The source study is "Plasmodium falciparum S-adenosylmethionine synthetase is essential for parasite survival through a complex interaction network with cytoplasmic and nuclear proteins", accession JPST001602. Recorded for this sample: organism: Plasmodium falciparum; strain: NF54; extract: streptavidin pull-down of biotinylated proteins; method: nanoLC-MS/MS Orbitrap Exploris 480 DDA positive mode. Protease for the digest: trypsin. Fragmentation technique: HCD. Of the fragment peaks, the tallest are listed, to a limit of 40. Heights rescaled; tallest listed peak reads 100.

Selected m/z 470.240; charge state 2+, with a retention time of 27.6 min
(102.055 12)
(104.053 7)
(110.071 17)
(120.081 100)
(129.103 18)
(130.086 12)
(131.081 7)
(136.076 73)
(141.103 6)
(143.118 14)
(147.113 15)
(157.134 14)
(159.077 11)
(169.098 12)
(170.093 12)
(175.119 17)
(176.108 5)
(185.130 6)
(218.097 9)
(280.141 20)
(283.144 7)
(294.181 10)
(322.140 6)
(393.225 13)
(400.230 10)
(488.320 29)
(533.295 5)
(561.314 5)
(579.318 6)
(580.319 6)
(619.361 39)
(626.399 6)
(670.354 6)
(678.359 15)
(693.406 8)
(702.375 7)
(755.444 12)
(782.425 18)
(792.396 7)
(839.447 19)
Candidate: DMIYRNK
Probability correct: 0.75
Alternatives: FNFENIR (prob. 0.15)
More than one sequence is compatible with the scan.
Fragment matches under the best match:
  147.11 y1
  580.32 y4
  693.41 y5
  129.10 y1-H2O
  130.09 y1-NH3
  400.23 y3-NH3
  104.05 imm M
  136.08 imm Y